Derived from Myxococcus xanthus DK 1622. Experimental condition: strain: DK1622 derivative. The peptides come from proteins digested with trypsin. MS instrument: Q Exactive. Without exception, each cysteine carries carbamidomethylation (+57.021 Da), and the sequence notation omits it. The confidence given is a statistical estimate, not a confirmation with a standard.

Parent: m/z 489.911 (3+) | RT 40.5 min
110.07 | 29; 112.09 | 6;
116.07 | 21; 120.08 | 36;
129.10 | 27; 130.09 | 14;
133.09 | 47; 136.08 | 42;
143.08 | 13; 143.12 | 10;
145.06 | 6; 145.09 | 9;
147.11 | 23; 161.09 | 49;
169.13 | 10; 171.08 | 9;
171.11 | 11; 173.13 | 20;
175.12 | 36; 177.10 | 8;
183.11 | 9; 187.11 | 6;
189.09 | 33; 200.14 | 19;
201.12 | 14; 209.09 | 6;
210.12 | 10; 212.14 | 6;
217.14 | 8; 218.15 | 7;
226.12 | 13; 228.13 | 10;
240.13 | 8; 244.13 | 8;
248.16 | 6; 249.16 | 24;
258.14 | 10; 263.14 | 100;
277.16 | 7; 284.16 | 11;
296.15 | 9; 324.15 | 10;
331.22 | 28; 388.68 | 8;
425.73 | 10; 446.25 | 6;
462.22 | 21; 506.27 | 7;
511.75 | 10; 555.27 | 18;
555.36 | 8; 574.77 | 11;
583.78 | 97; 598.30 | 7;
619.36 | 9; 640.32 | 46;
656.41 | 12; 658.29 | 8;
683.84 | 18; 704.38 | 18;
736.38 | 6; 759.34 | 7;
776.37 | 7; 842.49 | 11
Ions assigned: 112.09 [imm. R-NH3]; 120.08 [imm. F]; 143.12 [LG-CO internal]; 145.06 [GS internal]; 161.09 [a2+]; 171.08 [b2-H2O+]; 171.11 [LG internal]; 173.13 [SL-CO internal]; 175.12 [y1+]; 183.11 [SL-H2O internal]; 187.11 [SV internal]; 189.09 [b2+]; 201.12 [SL internal]; 226.12 [GSV-H2O internal]; 240.13 [SLG-H2O internal]; 244.13 [GSV internal]; 258.14 [SLG internal]; 284.16 [b3-H2O+]; 331.22 [y2+]; 388.68 [y7++]; 446.25 [y3+]; 462.22 [y8++]; 511.75 [y9++]; 555.27 [y10++]; 574.77 [y11-H2O++]; 583.78 [y11++]; 640.32 [y12++]; 658.29 [y6-NH3+]; 683.84 [y13++]; 759.34 [y7-NH3+]; 776.37 [y7+]
ID: TSLGSVFTGGDDRR
Conf.: confident
Intensity explained: 51%
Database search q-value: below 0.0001
Protein: WD domain G-beta repeat/PBS lyase HEAT-like repeat protein (MXAN_0142, Q1DFZ8)
Organism: Myxococcus xanthus
Neutral mass: 1466.711 Da
Stretches of unproven order: T8-D11